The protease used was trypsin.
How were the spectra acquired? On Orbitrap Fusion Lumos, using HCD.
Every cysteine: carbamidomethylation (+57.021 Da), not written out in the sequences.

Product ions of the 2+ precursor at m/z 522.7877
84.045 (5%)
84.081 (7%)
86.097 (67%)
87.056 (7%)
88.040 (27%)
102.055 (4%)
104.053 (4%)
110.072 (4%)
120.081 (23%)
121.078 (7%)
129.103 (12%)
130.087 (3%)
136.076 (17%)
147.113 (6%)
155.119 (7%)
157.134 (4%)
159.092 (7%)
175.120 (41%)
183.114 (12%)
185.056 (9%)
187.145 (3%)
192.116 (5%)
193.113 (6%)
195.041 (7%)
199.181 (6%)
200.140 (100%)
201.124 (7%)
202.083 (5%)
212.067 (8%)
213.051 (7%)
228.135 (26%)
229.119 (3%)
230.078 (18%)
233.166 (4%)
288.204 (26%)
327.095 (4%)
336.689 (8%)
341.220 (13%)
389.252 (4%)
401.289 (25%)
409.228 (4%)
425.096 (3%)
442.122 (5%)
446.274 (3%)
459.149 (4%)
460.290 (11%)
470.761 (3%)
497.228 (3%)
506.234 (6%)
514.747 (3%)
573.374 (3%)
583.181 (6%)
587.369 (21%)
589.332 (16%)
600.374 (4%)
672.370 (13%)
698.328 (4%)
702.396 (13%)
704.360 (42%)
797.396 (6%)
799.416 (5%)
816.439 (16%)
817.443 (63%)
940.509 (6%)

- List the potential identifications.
  NLLDEATLR, confident, 99%

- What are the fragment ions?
  84.05 = imm. E-H2O, 86.10 = imm. L/I, 87.06 = a1, 88.04 = imm. D, 102.06 = imm. E, 175.12 = y1, 200.14 = a2, 201.12 = int(LD-CO), 228.14 = b2, 229.12 = int(LD), 288.20 = y2, 341.22 = b3, 389.25 = y3, 409.23 = y7 2+, 460.29 = y4, 589.33 = y5, 704.36 = y6, 817.44 = y7

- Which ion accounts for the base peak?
  The ion at m/z 200.140 is a2, corresponding to the first 2 residues (NL), charge 1+, minus CO.